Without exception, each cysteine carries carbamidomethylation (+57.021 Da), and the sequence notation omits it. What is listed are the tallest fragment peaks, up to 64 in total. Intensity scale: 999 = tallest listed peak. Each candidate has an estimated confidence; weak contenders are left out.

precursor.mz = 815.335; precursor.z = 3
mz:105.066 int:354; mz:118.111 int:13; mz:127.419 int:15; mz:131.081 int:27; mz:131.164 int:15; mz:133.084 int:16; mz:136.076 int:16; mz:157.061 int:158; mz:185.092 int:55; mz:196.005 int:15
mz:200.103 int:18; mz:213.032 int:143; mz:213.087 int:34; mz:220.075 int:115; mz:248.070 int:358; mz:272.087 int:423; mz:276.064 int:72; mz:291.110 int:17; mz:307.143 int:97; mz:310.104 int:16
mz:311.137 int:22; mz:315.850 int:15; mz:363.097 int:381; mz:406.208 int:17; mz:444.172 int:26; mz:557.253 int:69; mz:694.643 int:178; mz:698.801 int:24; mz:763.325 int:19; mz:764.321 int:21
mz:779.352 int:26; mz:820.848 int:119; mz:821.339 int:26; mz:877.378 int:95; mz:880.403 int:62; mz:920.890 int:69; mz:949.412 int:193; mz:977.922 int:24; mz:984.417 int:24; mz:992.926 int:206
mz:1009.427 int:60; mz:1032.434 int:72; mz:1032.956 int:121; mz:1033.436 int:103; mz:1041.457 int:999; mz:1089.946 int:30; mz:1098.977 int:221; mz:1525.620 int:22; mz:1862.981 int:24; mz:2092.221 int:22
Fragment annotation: 307.143 y2, 406.208 y3, 779.352 y6, 880.403 y7, 698.801 y11^2, 763.325 y12^2, 820.848 y13^2, 877.378 y14^2, 920.890 y15^2, 949.412 y16^2, 992.926 y17^2, 1041.457 y18^2, 1098.977 y19^2, 248.070 b2, 363.097 b3, 984.417 y17-17^2, 1032.434 y18-18^2, 1032.956 y18-17^2, 1089.946 y19-18^2, 220.075 a2, 185.092 int. PS, 213.087 int. DP, 276.064 int. CD, 557.253 int. PSGSID
Sequence: SCDPSGSIDECNIETGRCVCK
ID confidence: confident
Intensity explained: 66%
Cleavages seen: 13 of 20
Source protein: Laminin subunit gamma-1 (LAMC1, P11047)
Protein positions: 446-466
Observed mass: 2442.983 Da

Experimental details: Organism of origin: Homo sapiens. Recorded for this sample: material: colorectal tissue, microdissected cells (FFPE); clinical group: cancer. Fragmented by HCD.